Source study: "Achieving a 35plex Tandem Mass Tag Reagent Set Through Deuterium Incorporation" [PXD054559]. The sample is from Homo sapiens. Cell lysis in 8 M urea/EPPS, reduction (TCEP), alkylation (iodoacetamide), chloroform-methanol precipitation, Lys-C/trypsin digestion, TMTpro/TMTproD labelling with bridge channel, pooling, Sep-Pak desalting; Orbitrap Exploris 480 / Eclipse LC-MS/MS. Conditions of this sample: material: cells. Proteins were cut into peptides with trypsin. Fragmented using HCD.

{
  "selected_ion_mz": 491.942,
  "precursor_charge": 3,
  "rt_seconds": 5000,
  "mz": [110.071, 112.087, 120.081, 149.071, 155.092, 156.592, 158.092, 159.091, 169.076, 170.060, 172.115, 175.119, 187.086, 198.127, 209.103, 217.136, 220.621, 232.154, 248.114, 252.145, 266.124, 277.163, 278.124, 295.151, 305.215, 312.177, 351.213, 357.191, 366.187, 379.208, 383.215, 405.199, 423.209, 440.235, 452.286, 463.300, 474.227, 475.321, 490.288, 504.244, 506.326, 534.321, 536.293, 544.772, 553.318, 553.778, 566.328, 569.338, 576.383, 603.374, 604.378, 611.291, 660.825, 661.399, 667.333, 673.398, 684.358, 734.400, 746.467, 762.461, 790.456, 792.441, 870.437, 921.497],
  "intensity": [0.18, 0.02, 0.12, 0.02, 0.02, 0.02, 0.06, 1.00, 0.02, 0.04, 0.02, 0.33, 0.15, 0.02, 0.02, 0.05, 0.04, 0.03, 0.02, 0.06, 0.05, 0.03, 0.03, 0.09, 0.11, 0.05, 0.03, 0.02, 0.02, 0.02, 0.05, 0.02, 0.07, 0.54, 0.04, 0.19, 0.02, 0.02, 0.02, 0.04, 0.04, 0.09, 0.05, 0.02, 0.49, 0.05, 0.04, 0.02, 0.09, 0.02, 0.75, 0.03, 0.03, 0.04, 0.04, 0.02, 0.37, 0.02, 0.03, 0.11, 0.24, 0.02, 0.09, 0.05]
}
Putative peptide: [TMTpro]-WLWMLGAHR - 99%
Monoisotopic mass: 1472.8035 Da; Taxon: Homo sapiens; Order not fixed by the main ion series: W1-L2
Assignments:
| m/z | ion |
|---|---|
| 110.071 | immonium H |
| 112.087 | immonium R-NH3 |
| 156.592 | y2²⁺ |
| 158.092 | y1-NH3 |
| 159.091 | immonium W |
| 175.119 | y1 |
| 209.103 | int. AH |
| 220.621 | y4²⁺ |
| 266.124 | int. GAH |
| 277.163 | y5²⁺ |
| 295.151 | y2-NH3 |
| 305.215 | whole tag |
| 312.177 | y2 |
| 366.187 | y3-NH3 |
| 379.208 | int. LGAH |
| 383.215 | y3 |
| 423.209 | y4-NH3 |
| 440.235 | y4 |
| 463.300 | a1 |
| 536.293 | y5-NH3 |
| 553.318 | y5 |
| 576.383 | a2 |
| 604.378 | b2 |
| 667.333 | y6-NH3 |
| 684.358 | y6 |
| 762.461 | a3 |
| 790.456 | b3 |
| 870.437 | y7 |
| 921.497 | b4 |